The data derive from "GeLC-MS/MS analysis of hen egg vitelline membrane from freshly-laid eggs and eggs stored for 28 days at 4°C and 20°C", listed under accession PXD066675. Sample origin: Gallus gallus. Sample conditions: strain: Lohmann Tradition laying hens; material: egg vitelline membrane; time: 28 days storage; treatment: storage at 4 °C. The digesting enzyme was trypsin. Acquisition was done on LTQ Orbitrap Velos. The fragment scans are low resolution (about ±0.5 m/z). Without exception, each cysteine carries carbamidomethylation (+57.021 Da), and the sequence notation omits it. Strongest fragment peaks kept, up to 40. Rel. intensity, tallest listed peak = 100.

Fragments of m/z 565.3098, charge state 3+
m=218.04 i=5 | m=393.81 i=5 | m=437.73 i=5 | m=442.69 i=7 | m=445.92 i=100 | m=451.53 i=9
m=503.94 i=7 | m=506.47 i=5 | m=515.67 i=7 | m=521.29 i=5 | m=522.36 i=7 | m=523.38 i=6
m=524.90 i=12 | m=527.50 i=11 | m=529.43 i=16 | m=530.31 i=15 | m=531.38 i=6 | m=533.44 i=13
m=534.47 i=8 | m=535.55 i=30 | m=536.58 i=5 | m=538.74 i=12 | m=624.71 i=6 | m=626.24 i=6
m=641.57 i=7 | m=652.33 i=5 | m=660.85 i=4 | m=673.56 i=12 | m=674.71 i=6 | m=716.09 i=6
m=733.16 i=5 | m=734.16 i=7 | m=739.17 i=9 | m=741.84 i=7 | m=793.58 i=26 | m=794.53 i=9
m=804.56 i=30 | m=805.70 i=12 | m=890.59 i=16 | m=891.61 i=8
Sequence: VKVTVNYPPYISDAK, high, 99%
Modifications: none; Chemical formula: C79H124N18O23; Matched intensity: 54%
Explained peaks: y8++ at 445.92; b8++ at 451.53; b5 or y9++ at 527.50; y5 at 533.44; b6 at 641.57; y13++ at 734.16; b13++ at 739.17; y7 at 793.58; y7 M+1 at 794.53; b7 at 804.56; b7 M+1 at 805.70; y8 at 890.59; y8 M+1 at 891.61